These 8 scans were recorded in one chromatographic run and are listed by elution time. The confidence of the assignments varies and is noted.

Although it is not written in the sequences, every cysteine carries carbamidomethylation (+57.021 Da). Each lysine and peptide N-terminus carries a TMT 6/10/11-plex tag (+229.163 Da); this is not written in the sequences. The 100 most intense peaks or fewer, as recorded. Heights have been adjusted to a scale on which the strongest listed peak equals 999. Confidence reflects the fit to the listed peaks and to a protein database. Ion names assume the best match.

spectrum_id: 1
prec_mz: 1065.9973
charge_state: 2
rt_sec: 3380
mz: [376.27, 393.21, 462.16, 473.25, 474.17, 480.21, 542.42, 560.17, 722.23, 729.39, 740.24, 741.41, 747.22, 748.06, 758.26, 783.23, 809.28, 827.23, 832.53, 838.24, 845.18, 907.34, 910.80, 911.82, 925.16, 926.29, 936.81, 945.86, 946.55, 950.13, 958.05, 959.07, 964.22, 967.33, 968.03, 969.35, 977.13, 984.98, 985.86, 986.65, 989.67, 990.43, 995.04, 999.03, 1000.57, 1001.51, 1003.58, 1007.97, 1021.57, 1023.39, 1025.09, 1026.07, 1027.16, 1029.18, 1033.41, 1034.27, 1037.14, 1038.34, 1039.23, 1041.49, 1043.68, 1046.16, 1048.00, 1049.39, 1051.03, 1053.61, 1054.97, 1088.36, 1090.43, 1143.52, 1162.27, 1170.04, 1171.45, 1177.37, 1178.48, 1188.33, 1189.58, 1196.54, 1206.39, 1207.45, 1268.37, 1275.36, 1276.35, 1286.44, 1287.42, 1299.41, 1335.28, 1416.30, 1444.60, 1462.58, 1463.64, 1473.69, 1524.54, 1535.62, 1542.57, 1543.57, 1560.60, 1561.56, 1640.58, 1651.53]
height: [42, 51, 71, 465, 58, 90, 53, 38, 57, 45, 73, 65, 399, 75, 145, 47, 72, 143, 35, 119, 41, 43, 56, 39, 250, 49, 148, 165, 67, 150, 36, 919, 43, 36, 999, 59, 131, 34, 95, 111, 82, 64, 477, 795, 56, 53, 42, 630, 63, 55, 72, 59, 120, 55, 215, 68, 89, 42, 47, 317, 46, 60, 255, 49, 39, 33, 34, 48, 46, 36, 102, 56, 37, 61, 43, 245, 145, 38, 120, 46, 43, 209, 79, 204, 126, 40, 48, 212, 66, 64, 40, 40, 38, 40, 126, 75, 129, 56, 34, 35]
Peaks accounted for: y1 376.27; y2 473.25; y3 560.17; y5 758.26; y6 925.16; y7 1088.36; y9 1286.44; y12 1651.53; b1 393.21; b2 480.21; b5 845.18; b8 1206.39; y5-H2O 740.24; y6-H2O 907.34; y8-H2O 1171.45; y9-H2O 1268.37; b2-H2O 462.16; b5-H3PO4 747.22; b9-H3PO4 1275.36; b11-H3PO4 1473.69; b12-H3PO4 1560.60; b5-H2O or y6-H3PO4 827.23; b8-H2O or y9-H3PO4 1188.33; y2 isotope 474.17; b5-H3PO4 isotope 748.06; y6 isotope 926.29; b8 isotope 1207.45; b9-H3PO4 isotope 1276.35; y9 isotope 1287.42; b12-H3PO4 isotope 1561.56
Best hit: YSPTS(ph)PTYS(ph)PTSPK
Match probability: 55%
Lower-ranked matches: YSPTS(ph)PTYSPTS(ph)PK (15%); YS(ph)PTSPTYSPTS(ph)PK (15%)
Same sequence; the site is what is uncertain.
Organism: Mus musculus

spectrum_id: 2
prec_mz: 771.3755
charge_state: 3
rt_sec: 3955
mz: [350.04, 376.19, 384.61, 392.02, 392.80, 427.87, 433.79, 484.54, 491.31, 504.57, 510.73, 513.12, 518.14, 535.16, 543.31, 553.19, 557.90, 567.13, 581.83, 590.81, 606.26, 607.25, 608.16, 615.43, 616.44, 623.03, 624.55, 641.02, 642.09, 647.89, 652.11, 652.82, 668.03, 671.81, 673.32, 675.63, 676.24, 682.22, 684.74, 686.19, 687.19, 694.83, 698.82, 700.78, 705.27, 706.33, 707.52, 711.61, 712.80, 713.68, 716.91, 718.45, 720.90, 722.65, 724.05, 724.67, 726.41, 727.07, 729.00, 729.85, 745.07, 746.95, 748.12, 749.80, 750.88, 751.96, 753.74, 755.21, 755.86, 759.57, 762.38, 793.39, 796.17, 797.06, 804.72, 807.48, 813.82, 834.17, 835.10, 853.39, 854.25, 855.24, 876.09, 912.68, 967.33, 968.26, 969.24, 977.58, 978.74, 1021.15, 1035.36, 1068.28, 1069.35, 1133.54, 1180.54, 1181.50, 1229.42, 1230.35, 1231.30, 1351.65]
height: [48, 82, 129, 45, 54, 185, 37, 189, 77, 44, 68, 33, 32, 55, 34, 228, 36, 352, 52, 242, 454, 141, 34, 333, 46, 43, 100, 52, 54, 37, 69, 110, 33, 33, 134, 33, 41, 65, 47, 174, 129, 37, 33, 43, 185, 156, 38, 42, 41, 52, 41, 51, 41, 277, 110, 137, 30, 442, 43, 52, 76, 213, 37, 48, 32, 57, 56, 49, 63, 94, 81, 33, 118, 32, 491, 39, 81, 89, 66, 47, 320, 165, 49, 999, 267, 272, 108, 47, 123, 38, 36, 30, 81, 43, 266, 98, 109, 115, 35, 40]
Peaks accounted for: y1 376.19; y3 606.26; y4 705.27; y5 834.17; y9++ 673.32; y10++ 729.85; y12++ 813.82; b5 686.19; b8 967.33; b8++ 484.54; b13++ or b14-H3PO4++ 804.72; b7 or b14++ 854.25; y3 isotope 607.25
Best hit: GGIDNPAITS(ph)DQEVDDK
Match probability: 90%
Lower-ranked matches: GGIDNPAIT(ph)SDQEVDDK (5%)
Same sequence; the site is what is uncertain.
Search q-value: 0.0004
Organism: Mus musculus

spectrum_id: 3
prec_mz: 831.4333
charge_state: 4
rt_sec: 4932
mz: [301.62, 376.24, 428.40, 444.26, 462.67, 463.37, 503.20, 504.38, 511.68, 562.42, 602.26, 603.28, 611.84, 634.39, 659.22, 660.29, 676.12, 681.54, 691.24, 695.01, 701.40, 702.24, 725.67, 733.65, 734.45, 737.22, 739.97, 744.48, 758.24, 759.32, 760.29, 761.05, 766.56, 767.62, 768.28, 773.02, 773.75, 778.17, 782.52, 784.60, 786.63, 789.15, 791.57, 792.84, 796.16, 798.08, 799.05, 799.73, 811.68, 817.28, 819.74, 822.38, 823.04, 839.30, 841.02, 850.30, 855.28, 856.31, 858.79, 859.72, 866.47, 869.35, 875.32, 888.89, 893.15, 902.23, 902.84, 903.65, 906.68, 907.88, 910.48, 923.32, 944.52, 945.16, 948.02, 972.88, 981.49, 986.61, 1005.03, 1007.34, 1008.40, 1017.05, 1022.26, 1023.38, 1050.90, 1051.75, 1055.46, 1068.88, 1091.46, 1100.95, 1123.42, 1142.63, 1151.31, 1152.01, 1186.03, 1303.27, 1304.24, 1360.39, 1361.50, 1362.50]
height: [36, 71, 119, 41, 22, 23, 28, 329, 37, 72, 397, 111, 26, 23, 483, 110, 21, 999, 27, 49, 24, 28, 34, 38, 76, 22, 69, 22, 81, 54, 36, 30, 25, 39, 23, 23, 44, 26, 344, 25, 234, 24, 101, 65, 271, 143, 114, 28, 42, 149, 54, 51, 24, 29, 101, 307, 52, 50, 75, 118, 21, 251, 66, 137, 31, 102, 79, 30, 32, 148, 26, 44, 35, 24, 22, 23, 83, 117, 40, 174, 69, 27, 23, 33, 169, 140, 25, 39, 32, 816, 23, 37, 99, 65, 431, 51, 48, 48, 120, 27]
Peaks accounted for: y1 376.24; y3 602.26; y4 659.22; y5 758.24; y6 855.28; y6++ 428.40; y7 1022.26; y8 1123.42; y16++ 981.49; b9++ 681.54; b13++ 902.23; b15++ 986.61; b16++ 1050.90; b17++ 1100.95; b19-H3PO4++ 1186.03; b12-H2O++ or b12-NH3++ 850.30; b18++ or y17-H2O++ 1151.31; b9 or b22++ 1361.50; y3 isotope 603.28; y4 isotope 660.29
Best hit: GEAM(ox)ATVVKPEESPAEVTS(ph)PVGPEK
Match probability: 98%
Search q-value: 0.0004
Organism: Mus musculus

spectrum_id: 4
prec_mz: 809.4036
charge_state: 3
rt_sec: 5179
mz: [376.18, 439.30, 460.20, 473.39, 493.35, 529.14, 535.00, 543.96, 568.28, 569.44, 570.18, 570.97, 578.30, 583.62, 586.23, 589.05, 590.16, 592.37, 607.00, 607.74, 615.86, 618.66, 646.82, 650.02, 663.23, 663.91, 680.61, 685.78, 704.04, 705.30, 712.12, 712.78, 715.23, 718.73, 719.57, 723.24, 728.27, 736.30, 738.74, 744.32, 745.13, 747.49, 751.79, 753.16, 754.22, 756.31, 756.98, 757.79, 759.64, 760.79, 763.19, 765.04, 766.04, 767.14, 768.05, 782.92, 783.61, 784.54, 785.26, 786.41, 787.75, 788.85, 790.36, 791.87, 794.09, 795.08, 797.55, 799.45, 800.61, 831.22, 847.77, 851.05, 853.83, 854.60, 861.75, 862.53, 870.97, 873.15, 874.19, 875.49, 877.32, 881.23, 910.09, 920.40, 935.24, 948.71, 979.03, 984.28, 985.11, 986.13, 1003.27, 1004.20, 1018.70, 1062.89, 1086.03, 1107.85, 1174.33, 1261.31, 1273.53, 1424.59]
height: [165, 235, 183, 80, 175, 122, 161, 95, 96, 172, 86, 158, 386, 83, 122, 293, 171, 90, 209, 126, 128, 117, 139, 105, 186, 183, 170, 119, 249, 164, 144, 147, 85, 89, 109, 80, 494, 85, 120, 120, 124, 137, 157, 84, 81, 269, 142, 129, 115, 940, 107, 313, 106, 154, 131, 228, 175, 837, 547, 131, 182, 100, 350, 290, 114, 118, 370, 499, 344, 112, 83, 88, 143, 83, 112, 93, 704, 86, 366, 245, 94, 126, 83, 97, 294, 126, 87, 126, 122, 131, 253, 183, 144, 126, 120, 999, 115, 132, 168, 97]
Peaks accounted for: y4 460.20; y5 589.05; y6 704.04; y8 874.19; y9 1003.27; b3 586.23; b4 723.24; b13++ 861.75; b8-H3PO4++ 578.30; b10-H3PO4++ 663.23; b11-H3PO4++ 728.27; b12-H3PO4++ 756.31; y9 isotope 1004.20
Best hit: RISHSLYS(ph)GIEGLDESPTR
Match probability: 95%
Organism: Mus musculus

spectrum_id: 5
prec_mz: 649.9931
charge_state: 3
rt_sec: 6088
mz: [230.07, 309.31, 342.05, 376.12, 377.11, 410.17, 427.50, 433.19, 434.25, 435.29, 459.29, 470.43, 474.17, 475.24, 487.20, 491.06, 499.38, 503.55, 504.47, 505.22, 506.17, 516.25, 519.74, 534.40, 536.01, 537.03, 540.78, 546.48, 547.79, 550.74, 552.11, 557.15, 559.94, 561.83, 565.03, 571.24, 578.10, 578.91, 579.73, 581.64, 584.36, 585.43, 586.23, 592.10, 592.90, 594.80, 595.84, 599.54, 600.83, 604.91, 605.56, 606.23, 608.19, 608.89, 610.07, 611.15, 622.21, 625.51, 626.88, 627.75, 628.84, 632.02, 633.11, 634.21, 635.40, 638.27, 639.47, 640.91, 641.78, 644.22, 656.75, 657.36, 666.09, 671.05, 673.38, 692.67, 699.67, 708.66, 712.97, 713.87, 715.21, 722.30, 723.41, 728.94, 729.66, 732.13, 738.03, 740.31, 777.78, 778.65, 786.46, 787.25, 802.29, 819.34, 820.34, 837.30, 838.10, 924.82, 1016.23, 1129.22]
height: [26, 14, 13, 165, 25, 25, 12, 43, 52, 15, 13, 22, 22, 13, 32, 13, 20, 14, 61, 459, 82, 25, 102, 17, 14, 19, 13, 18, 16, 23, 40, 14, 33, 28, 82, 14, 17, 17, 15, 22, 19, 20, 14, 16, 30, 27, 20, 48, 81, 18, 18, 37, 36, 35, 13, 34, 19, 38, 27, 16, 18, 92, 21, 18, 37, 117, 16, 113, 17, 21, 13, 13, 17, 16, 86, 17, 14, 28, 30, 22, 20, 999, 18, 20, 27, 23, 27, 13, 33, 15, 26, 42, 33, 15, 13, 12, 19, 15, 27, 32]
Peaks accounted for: y1 376.12; y2 505.22; b2 474.17; b3 640.91; b6 1016.23; b7++ 565.03; b8++ 608.89; b10++ 722.30; y2-H2O 487.20; b7-H3PO4++ 516.25; b10-H3PO4++ 673.38; y1 isotope 377.11; y2 isotope 506.17; b3 isotope 641.78
Best hit: MIS(ph)QSCLSNIEK
Match probability: 50%
Lower-ranked matches: MISQS(ph)CLSNIEK (45%)
Same sequence; the site is what is uncertain.
Organism: Mus musculus

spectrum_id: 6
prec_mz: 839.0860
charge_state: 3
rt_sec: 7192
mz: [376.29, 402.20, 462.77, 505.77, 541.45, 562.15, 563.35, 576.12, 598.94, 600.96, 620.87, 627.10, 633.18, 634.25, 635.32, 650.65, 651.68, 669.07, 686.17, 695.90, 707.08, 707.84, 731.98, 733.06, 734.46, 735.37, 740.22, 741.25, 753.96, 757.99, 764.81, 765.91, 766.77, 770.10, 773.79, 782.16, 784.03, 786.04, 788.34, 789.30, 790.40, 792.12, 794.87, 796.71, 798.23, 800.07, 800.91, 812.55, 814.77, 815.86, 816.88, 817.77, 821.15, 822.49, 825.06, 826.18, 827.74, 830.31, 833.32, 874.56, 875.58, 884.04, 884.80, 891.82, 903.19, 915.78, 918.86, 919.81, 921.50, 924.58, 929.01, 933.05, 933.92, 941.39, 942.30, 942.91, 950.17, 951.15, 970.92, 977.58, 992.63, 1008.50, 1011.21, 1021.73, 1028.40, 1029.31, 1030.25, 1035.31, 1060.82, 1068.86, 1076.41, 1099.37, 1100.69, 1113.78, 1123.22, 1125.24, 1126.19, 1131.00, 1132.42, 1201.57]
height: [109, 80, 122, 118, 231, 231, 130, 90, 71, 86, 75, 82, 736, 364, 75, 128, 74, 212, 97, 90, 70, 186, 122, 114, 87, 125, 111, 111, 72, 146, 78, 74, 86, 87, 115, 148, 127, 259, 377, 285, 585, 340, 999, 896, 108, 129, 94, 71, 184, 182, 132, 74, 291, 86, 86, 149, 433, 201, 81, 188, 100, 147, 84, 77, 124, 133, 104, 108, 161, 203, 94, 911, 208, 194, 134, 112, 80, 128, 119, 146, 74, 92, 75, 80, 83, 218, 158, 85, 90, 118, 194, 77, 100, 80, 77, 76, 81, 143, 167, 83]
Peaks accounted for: y3 402.20; y4 562.15; y5 633.18; y7 833.32; b7 941.39; b8 1028.40; b9 1099.37; b10++ 600.96; b17++ 977.58; b16-H2O++ 933.05; b18-H3PO4++ 1008.50; b5 or b12++ 741.25; y5 isotope 634.25; b7 isotope 942.30
Best hit: TPLLSSLSATS(ph)NNSTVACINR
Match probability: 25%
Lower-ranked matches: TPLLSSLSATSNNS(ph)TVACINR (15%); T(ph)PLLSSLSATSNNSTVACINR (15%); TPLLS(ph)SLSATSNNSTVACINR (10%); something else (35%)
Same sequence; the site is what is uncertain.

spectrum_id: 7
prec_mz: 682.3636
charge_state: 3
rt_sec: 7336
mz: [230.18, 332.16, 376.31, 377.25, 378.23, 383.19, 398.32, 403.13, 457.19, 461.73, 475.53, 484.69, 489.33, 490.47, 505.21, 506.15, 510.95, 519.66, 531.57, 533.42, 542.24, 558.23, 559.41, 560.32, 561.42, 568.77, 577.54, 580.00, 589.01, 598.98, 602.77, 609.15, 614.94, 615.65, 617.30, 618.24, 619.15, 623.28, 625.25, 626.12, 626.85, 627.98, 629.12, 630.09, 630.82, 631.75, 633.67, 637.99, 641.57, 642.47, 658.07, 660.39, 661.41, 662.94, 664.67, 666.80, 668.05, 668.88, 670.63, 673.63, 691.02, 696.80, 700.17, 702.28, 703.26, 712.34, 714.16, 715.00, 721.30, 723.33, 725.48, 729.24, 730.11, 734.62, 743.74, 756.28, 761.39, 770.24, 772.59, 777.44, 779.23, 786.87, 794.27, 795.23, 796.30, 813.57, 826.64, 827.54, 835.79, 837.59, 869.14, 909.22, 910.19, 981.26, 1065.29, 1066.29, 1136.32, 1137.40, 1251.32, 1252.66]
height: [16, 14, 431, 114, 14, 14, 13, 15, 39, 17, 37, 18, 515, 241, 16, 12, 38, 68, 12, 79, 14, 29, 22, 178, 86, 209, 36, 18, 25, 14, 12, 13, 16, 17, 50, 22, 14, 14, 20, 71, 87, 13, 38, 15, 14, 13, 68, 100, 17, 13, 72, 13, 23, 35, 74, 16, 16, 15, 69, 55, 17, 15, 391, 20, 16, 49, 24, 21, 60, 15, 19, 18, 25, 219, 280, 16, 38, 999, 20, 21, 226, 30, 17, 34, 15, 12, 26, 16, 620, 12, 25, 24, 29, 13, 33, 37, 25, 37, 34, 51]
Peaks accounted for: y1 376.31; y2 489.33; y3 560.32; y9++ 589.01; b2 457.19; b3 558.23; b5 702.28; b8++ 533.42; b9++ 568.77; b11++ 700.17; b12++ 743.74; b13++ 779.23; b14++ 835.79; y5-NH3 777.44; b10-H3PO4++ 577.54; b12-H2O++ 734.62; b13-H3PO4++ 730.11; b13-H2O++ 770.24; y1 isotope 377.25; y3 isotope 561.42
Best hit: NITGSS(ph)PVADFSAIK
Match probability: 98%
Organism: Mus musculus

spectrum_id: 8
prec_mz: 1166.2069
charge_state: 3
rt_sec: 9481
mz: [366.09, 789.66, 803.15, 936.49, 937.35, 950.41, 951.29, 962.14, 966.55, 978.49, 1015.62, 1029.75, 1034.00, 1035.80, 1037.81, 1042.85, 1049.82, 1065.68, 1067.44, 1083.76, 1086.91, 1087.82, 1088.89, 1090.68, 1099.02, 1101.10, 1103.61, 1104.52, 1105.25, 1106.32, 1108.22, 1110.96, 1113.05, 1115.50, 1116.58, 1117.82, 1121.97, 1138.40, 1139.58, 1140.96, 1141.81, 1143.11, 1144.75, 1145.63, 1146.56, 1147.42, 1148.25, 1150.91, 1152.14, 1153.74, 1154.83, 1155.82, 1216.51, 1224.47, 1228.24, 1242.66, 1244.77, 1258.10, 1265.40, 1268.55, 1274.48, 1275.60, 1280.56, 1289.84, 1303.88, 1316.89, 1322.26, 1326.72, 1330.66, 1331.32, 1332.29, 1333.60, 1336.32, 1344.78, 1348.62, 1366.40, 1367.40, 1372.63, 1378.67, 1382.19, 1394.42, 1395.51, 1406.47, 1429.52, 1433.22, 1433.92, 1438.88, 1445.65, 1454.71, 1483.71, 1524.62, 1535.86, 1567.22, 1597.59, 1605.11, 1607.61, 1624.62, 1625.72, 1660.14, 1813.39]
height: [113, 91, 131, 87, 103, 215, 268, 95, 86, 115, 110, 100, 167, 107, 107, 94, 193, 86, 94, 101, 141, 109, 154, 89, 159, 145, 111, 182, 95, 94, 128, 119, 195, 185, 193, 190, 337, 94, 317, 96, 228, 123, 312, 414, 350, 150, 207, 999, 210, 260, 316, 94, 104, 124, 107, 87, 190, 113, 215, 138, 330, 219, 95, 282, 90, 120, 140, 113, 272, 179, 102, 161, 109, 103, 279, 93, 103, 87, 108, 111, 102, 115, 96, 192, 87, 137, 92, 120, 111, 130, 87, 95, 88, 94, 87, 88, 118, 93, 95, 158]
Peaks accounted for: y5 950.41; y11 1624.62; b9 1139.58; b10 1268.55; b19++ 1224.47; b20++ 1274.48; b22++ 1429.52; b7-H2O 936.49; y11 isotope 1625.72
Best hit: HSSADNLANEM(ox)TY(ph)ITETEDVFYTYK
Match probability: 25%
Lower-ranked matches: HSSADNLANEM(ox)TYIT(ph)ETEDVFYTYK (20%); HSSADNLANEM(ox)TYITET(ph)EDVFYTYK (20%); HSSADNLANEM(ox)T(ph)YITETEDVFYTYK (15%); something else (20%)
Same sequence; the site is what is uncertain.

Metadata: The sample was sourced from Mus musculus. The sample: strain: Collaborative Cross strains (mixed in multiplex); material: liver; treatment: fasted 6 hours; extract: Fe-NTA phosphopeptide enrichment; multiplexed samples: male and female mice of 58 Collaborative Cross strains plus pooled reference. Peptides were produced with trypsin as the protease. Fragmentation type: CID. MS2 resolution: low (0.5 m/z tolerance).